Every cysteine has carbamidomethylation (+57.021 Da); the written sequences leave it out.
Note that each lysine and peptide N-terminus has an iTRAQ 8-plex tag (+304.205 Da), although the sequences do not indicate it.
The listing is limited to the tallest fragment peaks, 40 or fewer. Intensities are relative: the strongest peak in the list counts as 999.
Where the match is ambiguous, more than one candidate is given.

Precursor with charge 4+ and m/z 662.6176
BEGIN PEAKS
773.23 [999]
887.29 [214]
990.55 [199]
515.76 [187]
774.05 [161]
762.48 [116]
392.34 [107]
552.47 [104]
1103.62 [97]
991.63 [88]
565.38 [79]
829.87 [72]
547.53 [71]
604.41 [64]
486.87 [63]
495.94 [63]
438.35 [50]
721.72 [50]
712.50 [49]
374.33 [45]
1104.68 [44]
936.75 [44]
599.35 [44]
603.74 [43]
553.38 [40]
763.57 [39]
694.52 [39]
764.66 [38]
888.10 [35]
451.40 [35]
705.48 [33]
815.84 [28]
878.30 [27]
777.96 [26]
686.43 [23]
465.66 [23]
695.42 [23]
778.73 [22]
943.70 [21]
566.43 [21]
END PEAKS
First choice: SPDTGLDLPQLLYHVENK, 0.99
Modifications: only the fixed ones; Chemical formula: C105[13C]14H191N29[15N]2O36; Theoretical neutral mass: 2646.4478 Da; Mass error: -2.5 ppm; Cleavages seen: 11 of 17; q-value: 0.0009; From protein: inositol-1,4-bisphosphate 1-phosphatase (Inpp1, A0ABK0LV86); Protein positions: 385-402; Precursor neutral mass: 2646.441 Da
Assigned peaks: 451.40 y1; 565.38 y2; 694.52 y3; 773.23 y10^2; 515.76 y10^3; 887.29 y12^2; 943.70 y13^2; 392.34 b1; 604.41 b3; 705.48 b4; 762.48 b5; 990.55 b7; 1103.62 b8; 552.47 b8^2; 777.96 b12^2; 712.50 b11-H2O^2; 566.43 y2 M+1; 695.42 y3 M+1; 763.57 b5 M+1; 991.63 b7 M+1; 1104.68 b8 M+1

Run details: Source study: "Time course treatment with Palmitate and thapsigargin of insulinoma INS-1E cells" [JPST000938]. The sample derives from Rattus rattus. Peptides were produced with trypsin as the protease. Instrument: LTQ Orbitrap Velos (fragmentation by CID). Fragment masses are of low resolution, good to about 0.5 m/z.